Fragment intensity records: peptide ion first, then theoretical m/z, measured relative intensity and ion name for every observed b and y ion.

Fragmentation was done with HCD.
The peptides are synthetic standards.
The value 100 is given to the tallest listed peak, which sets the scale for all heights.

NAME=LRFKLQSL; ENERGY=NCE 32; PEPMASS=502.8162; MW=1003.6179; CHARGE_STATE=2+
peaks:
> 446.274 100 "y7^2"
> 219.134 69 "y2"
> 786.498 60 "b6"
> 545.356 57 "b4"
> 658.440 50 "b5"
> 437.269 43 "b7^2"
> 132.102 36 "y1"
> 270.192 26 "b2"
> 393.753 26 "b6^2"
> 417.261 24 "b3"
> 329.724 17 "b5^2"
> 347.193 12 "y3"
> 891.541 12 "y7"
> 735.440 10 "y6"
> 873.531 5 "b7"
> 273.182 2 "b4^2"
> 460.277 2 "y4"
> 588.372 2 "y5"
END

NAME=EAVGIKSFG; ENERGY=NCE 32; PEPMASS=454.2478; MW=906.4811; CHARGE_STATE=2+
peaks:
> 608.340 100 "y6"
> 438.235 94 "y4"
> 201.087 58 "b2"
> 707.409 22 "y7"
> 551.319 18 "y5"
> 223.108 13 "y2"
> 354.208 6 "y7^2"
> 310.140 4 "y3"
> 685.388 4 "b7"
> 778.446 4 "y8"
> 357.177 3 "b4"
> 300.155 1 "b3"
END

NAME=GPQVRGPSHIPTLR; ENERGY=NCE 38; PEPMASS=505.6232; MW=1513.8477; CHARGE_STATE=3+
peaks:
> 486.303 100 "y4"
> 458.741 20 "b9^2"
> 779.416 17 "b8"
> 175.119 16 "y1"
> 916.475 13 "b9"
> 599.388 11 "y5"
> 680.894 8 "y12^2"
> 243.655 5 "y4^2"
> 616.865 5 "y11^2"
> 155.081 4 "b2"
> 389.251 4 "y3"
> 288.203 3 "y2"
> 538.310 3 "b5"
> 595.331 3 "b6"
> 283.140 2 "b3"
> 567.331 2 "y10^2"
> 736.446 2 "y6"
> 382.208 1 "b4"
> 515.283 1 "b10^2"
> 823.478 1 "y7"
END

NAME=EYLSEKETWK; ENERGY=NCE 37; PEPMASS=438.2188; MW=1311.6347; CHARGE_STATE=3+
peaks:
> 147.113 100 "y1"
> 691.377 91 "y5"
> 454.230 82 "y7^2"
> 563.282 66 "y4"
> 434.240 65 "y3"
> 333.192 52 "y2"
> 907.452 45 "y7"
> 820.420 24 "y6"
> 346.192 19 "y5^2"
> 510.772 14 "y8^2"
> 410.714 10 "y6^2"
> 293.113 4 "b2"
END

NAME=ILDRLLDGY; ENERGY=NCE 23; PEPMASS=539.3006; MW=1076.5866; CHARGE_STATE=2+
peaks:
> 851.426 100 "y7"
> 724.472 62 "b6"
> 839.499 48 "b7"
> 239.103 41 "y2"
> 896.520 38 "b8"
> 182.081 36 "y1"
> 227.175 36 "b2"
> 964.510 36 "y8"
> 354.130 32 "y3"
> 611.388 15 "b5"
> 448.764 9 "b8^2"
> 420.253 7 "b7^2"
> 467.214 6 "y4"
> 498.303 5 "b4"
> 736.399 5 "y6"
> 342.202 4 "b3"
> 482.759 3 "y8^2"
> 580.298 2 "y5"
> 362.739 1 "b6^2"
END

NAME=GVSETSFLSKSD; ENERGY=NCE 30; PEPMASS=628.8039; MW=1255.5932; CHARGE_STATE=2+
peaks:
> 436.204 100 "y4"
> 1100.511 89 "y10"
> 884.436 83 "y8"
> 157.097 69 "b2"
> 783.388 68 "y7"
> 549.288 60 "y5"
> 349.172 56 "y3"
> 221.077 46 "y2"
> 696.356 46 "y6"
> 244.129 30 "b3"
> 1013.479 21 "y9"
> 474.219 12 "b5"
> 134.045 9 "y1"
> 373.172 9 "b4"
> 442.722 5 "y8^2"
> 550.759 5 "y10^2"
> 561.251 5 "b6"
> 821.404 5 "b8"
> 708.320 4 "b7"
> 908.436 4 "b9"
> 1123.563 3 "b11"
END